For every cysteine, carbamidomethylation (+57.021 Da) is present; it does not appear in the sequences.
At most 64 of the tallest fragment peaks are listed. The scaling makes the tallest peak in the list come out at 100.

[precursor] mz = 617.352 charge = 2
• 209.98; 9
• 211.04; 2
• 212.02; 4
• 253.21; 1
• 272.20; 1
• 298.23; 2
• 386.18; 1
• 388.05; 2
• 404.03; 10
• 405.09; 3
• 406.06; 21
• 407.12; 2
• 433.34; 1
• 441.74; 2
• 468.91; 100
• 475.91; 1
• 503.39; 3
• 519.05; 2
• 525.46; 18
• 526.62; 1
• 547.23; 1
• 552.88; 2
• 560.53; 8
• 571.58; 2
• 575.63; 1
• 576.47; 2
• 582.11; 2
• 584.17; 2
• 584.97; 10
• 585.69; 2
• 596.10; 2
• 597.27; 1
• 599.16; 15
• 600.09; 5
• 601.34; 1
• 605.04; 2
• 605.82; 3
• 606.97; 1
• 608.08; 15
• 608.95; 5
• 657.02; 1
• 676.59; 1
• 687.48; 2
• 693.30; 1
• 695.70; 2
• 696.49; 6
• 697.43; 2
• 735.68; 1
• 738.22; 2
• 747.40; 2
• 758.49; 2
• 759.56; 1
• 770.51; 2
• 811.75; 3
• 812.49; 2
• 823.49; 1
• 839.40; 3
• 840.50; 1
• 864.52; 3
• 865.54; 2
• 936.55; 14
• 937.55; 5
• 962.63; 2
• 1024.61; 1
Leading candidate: LALPPDQLNPR
Certainty: 0.99
PTMs: none
Elemental formula: C55H92N16O16
Monoisotopic mass: 1232.6877 Da
Matched intensity: 48%
From protein: SAP domain-containing protein (CHLRE_09g394700v5, A0A2K3DD86)
Residues: 709-719
Measured neutral mass: 1232.689 Da
Order taken from the database: L1-A2, P5-N9, P10-R11
Fragment assignments: 468.91 = y8++, 525.46 = y9++, 608.08 = parent-H2O++, 936.55 = y8+, 937.55 = y8+ iso1, 839.40 = y7+, 298.23 = b3+, 962.63 = b9+, 840.50 = y7+ iso1

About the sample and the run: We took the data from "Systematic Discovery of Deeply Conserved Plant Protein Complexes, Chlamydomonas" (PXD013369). Taxon: Chlamydomonas reinhardtii. Sample conditions: run type: fraction series; strain: UTEX 2337 (cell wall-less); material: whole cells; extract: nuclear extract (CelLytic PN kit); method: size exclusion fractionation (BioSep-SEC-s4000), Orbitrap Fusion; fraction: 27. Digestion enzyme: trypsin. Fragments were measured at unit resolution, so match them within 0.5 m/z.